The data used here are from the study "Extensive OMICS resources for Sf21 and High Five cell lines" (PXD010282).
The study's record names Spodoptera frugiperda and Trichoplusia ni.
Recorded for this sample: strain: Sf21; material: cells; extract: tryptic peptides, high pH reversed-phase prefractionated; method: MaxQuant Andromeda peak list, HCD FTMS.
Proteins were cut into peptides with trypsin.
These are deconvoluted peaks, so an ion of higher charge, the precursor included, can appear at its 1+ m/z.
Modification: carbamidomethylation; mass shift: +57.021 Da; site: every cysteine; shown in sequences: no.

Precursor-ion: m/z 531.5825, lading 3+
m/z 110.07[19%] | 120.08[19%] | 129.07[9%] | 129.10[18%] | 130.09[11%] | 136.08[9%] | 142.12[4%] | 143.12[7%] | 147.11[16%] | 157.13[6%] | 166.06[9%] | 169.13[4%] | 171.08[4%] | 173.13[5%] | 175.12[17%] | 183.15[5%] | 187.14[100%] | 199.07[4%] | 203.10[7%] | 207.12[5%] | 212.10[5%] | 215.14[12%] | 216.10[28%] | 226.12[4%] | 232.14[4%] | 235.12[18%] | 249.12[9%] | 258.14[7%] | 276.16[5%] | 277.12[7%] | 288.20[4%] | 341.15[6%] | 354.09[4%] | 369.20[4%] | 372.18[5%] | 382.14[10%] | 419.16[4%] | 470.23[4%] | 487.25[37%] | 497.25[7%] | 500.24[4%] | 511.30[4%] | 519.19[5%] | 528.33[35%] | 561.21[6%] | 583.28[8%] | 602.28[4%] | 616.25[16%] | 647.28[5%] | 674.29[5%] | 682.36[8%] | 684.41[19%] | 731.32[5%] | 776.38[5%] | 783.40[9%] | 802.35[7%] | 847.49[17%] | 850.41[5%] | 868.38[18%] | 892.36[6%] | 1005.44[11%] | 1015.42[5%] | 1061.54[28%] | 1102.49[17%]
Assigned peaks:
mz,ion
110.07,H immonium
120.08,F immonium
129.10,y1-H2O
130.09,y1-NH3
147.11,y1
187.14,a2
215.14,b2
258.14,y2-H2O
276.16,y2
341.15,int(PNE)
372.18,int(PHH)
382.14,int(HED)
487.25,y4
519.19,int(HHED)
602.28,y5
616.25,int(PHHED)
731.32,y6
868.38,y7
1005.44,y8
1102.49,y9
First choice: TLFEPHHEDPNEK
How sure: very high, 99%
Competing matches: nothing close
Molecular formula: C70H101N19O24
Theoretical neutral mass: 1591.7267 Da
Precursor error: -0.6 ppm
Bonds covered: 9 of 12
Protein match: Ribonucleases P/MRP protein subunit POP1 (LOC118272486, A0A9R0D8W7)
Residues: 634-646
Organism: Spodoptera frugiperda
Observed mass: 1591.726 Da